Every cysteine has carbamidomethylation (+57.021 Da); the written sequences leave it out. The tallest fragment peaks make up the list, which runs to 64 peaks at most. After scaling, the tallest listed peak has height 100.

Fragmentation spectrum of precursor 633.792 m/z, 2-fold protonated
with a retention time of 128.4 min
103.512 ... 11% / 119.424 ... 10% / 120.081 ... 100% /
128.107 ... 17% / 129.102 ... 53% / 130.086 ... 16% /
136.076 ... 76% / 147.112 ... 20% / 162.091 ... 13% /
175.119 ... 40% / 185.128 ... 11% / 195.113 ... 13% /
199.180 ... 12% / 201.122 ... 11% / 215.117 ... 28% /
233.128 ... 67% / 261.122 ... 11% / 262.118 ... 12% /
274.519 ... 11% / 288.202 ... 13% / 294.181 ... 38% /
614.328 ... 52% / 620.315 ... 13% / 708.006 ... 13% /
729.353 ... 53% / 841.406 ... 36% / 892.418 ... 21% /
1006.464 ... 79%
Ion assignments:
y1+ +R: 175.119
y2+ +L: 288.202
y4+ +YY: 614.328
y5+ +D: 729.353
y6+ +Y: 892.418
y7+ +N: 1006.464
b2+ +[+42.0106]-AF: 261.122
a2+: 233.128
FN internal: 262.118
imm F: 120.081
imm Y: 136.076
ID: [+42.0106]-AFNYDYYLR (prob. 99%)
PTMs: acetylation on the N-terminus
Chemical formula: C61H79N13O17
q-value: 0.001
Protein: OorB subunit of 2-oxoglutarate:acceptor oxidoreductase (NAMH_1227, B9L5I2)
Protein positions: 2-10
Observed mass: 1265.569 Da
Order not shown by the fragments: A1-F2

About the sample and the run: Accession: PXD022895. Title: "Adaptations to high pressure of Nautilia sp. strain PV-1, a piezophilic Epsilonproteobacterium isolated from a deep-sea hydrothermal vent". The material is from Nautilia sp. PV-1. Sample details: strain: PV-1; material: cells; genome: NZ_CP026530. The proteins underwent trypsin digestion. The instrument in this experiment was Q Exactive HF.